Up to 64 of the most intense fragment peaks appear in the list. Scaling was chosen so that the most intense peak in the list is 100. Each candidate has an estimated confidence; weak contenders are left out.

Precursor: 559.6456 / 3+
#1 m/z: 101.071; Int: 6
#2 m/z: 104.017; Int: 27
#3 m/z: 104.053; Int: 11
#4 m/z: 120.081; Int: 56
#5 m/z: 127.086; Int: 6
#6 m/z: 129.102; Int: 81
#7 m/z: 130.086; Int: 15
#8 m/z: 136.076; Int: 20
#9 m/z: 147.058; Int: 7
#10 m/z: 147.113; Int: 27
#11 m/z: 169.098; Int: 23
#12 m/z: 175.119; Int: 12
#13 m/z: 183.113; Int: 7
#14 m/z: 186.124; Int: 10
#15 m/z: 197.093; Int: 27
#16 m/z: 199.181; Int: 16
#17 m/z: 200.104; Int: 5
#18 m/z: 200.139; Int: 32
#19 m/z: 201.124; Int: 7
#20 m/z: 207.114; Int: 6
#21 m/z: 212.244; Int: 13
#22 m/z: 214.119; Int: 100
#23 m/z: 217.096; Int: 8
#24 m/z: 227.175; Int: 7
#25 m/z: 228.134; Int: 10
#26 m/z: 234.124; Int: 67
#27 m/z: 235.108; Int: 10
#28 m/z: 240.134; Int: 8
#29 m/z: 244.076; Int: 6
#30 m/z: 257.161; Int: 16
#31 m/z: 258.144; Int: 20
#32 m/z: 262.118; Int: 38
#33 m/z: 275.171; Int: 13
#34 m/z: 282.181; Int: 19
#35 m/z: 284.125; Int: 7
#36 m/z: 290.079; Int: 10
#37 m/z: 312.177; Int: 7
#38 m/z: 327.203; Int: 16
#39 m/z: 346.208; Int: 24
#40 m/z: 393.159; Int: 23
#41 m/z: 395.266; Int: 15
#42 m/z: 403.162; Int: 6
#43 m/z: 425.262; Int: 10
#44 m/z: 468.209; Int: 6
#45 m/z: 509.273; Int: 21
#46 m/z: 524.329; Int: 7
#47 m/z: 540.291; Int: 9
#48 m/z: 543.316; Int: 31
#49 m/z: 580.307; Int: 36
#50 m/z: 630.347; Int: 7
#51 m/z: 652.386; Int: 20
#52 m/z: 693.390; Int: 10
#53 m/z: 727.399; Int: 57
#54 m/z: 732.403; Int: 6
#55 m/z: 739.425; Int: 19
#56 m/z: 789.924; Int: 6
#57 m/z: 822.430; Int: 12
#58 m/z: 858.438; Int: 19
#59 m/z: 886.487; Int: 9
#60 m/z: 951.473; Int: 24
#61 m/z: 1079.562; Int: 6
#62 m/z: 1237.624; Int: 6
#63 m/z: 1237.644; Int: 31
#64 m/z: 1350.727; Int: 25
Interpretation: VNLLSAKEEIAYAQK
Reliability: high, 99%
Chemical formula: C75H125N19O24 | Bond coverage: 12 of 14 | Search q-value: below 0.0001 | Protein match: RNA polymerase sigma factor SigA (sigA, P06224) | Residues: 112-126 | Observed mass: 1675.915 Da | Stretches of unproven order: V1-N2, S5-A6
Fragment annotation: b(2) (214.119); y(1)-H2O (129.102); y(5) (580.307); y(11) (1237.644); b(2)-NH3 (197.093); y(1) (147.113); y(12) (1350.727); y(8) (951.473); y(3) (346.208); y(4) (509.273); y(2)-NH3 (258.144); Y immonium (136.076); b(3) (327.203); y(2)-H2O (257.161); y(1)-NH3 (130.086); y(2) (275.171); y(7) (822.430); a(2) (186.124); y(6) (693.390); y(9)(2+) (540.291); y(13)(2+) (732.403); Q immonium (101.071)

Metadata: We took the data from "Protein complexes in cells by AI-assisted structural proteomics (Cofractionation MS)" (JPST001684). Organism: Bacillus subtilis subsp. subtilis str. 168. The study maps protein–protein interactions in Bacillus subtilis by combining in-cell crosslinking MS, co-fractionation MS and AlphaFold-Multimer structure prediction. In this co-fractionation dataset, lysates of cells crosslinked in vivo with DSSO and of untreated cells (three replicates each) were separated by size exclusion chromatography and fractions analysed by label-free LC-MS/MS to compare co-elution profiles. Peptides were generated by digestion with trypsin. Acquisition instrument: Q Exactive.